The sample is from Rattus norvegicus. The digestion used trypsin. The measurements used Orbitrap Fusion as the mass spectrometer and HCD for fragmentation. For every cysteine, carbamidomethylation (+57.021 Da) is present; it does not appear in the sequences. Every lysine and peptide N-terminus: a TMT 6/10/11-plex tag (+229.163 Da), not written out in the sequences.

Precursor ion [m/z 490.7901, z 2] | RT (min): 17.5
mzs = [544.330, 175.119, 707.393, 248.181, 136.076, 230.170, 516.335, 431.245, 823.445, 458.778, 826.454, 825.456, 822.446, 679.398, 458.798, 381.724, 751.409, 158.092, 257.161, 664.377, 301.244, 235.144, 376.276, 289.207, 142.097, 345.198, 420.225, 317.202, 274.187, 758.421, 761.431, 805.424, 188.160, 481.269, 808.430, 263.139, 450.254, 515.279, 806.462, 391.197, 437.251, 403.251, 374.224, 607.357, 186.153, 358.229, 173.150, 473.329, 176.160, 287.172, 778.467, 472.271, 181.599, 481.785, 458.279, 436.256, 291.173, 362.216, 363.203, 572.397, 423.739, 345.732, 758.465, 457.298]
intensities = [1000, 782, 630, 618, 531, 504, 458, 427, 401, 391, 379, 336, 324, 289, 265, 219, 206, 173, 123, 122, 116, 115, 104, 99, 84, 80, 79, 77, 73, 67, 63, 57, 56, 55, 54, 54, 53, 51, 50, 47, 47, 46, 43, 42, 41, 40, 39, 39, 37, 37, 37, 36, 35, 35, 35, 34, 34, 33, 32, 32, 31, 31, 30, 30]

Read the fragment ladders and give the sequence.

At charge 2+, a precursor m/z of 490.7901 gives a neutral mass of 979.566 Da.

The y series is read from the C-terminus and starts from water plus a proton (19.018):
y1 175.119: +156.101 = R
y2 274.187: +99.068 = V
y3 437.251: +163.064 = Y
y5 607.357: +170.106 = possibly A + V, or G + L/I (order not shown)
y6 664.377: +57.020 = G
How far from the last y ion to MH+? 316.20 = S with the terminal +229.16

Reading from the N-terminal end, the b series starts at a proton (1.007):
b1 317.202: +316.195 = S with the terminal +229.16
b2 374.224: +57.022 = G
b3 431.245: +57.021 = G
b4 544.330: +113.085 = L/I
b5 707.393: +163.063 = Y
b6 806.462: +99.069 = V
Taking water and the last b ion from MH+ leaves 156.10 = R

Sequence matched: SGGLYVR (theoretical mass 979.565 Da). These steps cannot tell L from I.

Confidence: 99%
What each peak is:
mz,ion
136.076,immonium Y
158.092,y1-NH3
175.119,y1
230.170,tag ion
235.144,int. YV-CO
257.161,y2-NH3
263.139,int. YV
274.187,y2
289.207,a1
317.202,b1
374.224,b2
391.197,int. GGLY
403.251,a3
420.225,y3-NH3
431.245,b3
437.251,y3
481.785,p-H2O++
516.335,a4
544.330,b4
607.357,y5
664.377,y6
679.398,a5
707.393,b5
778.467,a6
806.462,b6